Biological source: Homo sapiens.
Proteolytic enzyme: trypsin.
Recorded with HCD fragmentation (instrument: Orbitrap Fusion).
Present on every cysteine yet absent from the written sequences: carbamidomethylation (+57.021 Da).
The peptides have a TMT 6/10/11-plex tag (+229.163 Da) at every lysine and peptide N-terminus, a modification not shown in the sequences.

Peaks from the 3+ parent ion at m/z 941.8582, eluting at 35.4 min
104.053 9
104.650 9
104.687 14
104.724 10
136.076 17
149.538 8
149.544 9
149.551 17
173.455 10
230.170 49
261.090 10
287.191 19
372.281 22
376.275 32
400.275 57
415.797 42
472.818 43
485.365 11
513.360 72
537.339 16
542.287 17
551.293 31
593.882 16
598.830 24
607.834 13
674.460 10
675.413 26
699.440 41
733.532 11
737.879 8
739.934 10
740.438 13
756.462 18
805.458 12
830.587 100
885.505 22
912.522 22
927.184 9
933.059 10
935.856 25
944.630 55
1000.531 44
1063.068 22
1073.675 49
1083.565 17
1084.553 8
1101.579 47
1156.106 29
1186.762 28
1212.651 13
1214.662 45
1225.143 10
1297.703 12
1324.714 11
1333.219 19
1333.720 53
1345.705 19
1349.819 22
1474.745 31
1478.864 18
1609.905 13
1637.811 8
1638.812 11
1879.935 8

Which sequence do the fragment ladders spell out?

Converting the precursor at m/z 941.8582 (3+) to neutral mass gives 2822.553 Da.

y ions in order from the C-terminus, measured from water plus a proton (19.018):
y1 376.275: +357.257 = K(+229.16)
y2 733.532: +357.257 = K(+229.16)
y3 830.587: +97.055 = P
y4 944.630: +114.043 = N
y5 1073.675: +129.045 = E
y6 1186.762: +113.087 = L/I
y7 1349.819: +163.057 = Y
y8 1478.864: +129.045 = E
y9 1609.905: +131.041 = M
From the last y ion up to MH+: 1213.66 = a gap (residues unknown)

Series: b; read from: N-terminus; start: a proton (1.007):
b1 287.191: +286.184 = G with the terminal +229.16
b2 400.275: +113.084 = L/I
b3 513.360: +113.085 = L/I
b4 699.440: +186.080 = W
b5 756.462: +57.022 = G
b6 885.505: +129.043 = E
b7 1000.531: +115.026 = D
b8 1101.579: +101.048 = T
b9 1214.662: +113.083 = L/I
b10 1345.705: +131.043 = M
b11 1474.745: +129.040 = E
b12 1637.811: +163.066 = Y
b14 1879.935: +242.124 = a gap that fits E + L/I (order open)

The matching sequence is GIIWGEDTLMEYLENPKK, which has a calculated mass of 2822.550 Da. Note that the steps do not separate L from I.

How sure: firm
Annotated peaks: imm(M) 104.053, imm(Y) 136.076, intact tag 230.170, int. ME 261.090, b1 287.191, a2 372.281, y1 376.275, b2 400.275, y3++ 415.797, y4++ 472.818, a3 485.365, b3 513.360, y5++ 537.339, y6++ 593.882, y7++ 675.413, b4 699.440, y2 733.532, y8++ 739.934, y8++ isotope 740.438, b5 756.462, y9++ 805.458, y3 830.587, b6 885.505, y11++ 912.522, precursor-H2O+++ 935.856, y4 944.630, b7 1000.531, y14++ 1063.068, y5 1073.675, b8-H2O 1083.565, b8 1101.579, y15++ 1156.106, y6 1186.762, y16++ 1212.651, b9 1214.662, b10 1345.705, y7 1349.819, b11 1474.745, y8 1478.864, y9 1609.905, b12 1637.811, b12 isotope 1638.812, b14 1879.935